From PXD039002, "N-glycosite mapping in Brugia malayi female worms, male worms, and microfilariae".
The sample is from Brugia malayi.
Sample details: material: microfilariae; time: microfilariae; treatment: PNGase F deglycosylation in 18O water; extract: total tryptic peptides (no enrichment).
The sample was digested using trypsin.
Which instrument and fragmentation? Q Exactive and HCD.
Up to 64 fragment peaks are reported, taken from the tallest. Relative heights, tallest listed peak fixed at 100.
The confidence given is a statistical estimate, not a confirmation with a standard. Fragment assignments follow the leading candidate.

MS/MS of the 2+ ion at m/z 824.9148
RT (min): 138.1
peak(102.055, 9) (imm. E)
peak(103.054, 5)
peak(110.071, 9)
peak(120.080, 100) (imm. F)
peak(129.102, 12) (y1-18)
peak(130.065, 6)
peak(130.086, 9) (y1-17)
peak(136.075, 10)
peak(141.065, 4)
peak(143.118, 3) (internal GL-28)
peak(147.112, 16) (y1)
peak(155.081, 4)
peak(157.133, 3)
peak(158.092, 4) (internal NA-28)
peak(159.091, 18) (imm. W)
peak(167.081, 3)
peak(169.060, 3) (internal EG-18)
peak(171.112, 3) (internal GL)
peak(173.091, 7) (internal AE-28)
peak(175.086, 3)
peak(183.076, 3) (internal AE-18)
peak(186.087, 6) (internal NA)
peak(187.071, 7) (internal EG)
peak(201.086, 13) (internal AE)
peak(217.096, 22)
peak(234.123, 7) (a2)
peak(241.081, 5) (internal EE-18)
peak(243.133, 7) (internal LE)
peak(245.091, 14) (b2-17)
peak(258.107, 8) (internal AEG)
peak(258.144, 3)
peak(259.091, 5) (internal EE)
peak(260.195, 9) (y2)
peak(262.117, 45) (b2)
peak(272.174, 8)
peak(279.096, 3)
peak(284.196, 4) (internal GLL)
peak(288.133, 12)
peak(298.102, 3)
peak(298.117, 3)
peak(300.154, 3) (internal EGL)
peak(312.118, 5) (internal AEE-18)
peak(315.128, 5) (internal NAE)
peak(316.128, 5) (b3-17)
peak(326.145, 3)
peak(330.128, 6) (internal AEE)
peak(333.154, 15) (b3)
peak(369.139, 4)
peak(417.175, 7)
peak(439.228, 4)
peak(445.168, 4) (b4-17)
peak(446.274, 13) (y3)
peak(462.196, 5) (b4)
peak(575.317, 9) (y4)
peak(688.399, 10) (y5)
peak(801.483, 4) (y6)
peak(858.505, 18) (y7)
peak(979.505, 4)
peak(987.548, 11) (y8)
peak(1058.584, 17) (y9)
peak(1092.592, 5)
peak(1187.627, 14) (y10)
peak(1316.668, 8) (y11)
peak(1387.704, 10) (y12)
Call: FNAEEAEGLLEWIK
Probability correct: 99%
Modified residues: none | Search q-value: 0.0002 | Protein match: Calponin-homology (CH) domain-containing protein (Bma-cpn-3, A0A4E9FIT2) | Position in protein: 22-35 | Order taken from the database: F1-N2